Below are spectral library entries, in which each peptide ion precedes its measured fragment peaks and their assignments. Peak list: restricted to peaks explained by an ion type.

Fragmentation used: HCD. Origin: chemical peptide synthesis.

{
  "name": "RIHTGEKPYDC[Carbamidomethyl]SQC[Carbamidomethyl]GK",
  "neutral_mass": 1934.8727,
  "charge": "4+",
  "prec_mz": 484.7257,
  "mz_values": [110.0715, 129.1024, 133.0431, 147.1130, 204.1286, 254.6532, 270.1924, 352.1981, 364.1650, 370.1468, 399.8722, 407.2515, 411.7334, 453.2170, 475.1960, 480.2233, 480.4737, 482.2303, 482.5602, 492.2235, 510.5506, 541.7914, 557.7200, 579.2551, 599.3046, 621.7671, 622.2697, 714.7977, 722.8368, 739.2862, 765.3224, 786.8677, 854.3130, 1114.4296],
  "intensity_values": [2, 5, 2, 2, 5, 4, 2, 3, 4, 2, 5, 9, 1, 3, 2, 100, 99, 1, 1, 3, 2, 2, 1, 7, 3, 1, 1, 6, 1, 6, 5, 1, 2, 2],
  "annotation": ["H immonium", "y1-H2O", "C(cam) immonium", "y1", "b3^2", "b4^2", "b2", "IHT internal", "y3", "y6^2", "b10^3", "b3", "b7^2", "b11^3", "y4-NH3", "precursor-H2O^4", "precursor-NH3^4", "b12^3", "b12^3 M+1", "y4", "y13^3", "b9^2", "y9^2", "y5", "b10^2", "y10^2", "y10^2 M+1", "y12^2", "b12^2", "y6", "y13^2", "b13^2", "y7", "y9"]
}
Assignment confidence: 0.99